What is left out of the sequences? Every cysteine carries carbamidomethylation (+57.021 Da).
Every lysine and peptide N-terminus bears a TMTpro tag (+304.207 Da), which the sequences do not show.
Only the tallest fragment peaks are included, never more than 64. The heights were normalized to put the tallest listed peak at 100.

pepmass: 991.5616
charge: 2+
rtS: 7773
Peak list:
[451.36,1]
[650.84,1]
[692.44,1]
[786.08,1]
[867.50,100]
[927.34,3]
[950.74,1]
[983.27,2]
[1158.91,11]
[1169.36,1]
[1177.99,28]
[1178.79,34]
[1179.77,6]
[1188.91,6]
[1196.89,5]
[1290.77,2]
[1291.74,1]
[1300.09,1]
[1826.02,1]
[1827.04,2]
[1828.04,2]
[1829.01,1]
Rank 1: AGMQLNLEELQK
How sure: 0.90
Formula: C74[13C]14H150N18[15N]4O26S
Error: -3.9 ppm
Intensity explained: 1%
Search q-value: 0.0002
Protein match: Golgin subfamily A member 2 (GOLGA2, Q08379)
Peak labels: 451.36 y1

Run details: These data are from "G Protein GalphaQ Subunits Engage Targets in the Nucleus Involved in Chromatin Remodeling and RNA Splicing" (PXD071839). Sample species: Homo sapiens. Sample conditions: strain: HEK293A; material: cells; extract: streptavidin pulldown of biotinylated proteins; multiplexed conditions: Galphaq(Q209L)-TurboID, Galphaq(wild type)-TurboID, TurboID-CaaX control. The digesting enzyme was trypsin. MS instrument: Orbitrap Fusion | fragmentation: CID. Fragment masses are of low resolution, good to about 0.5 m/z.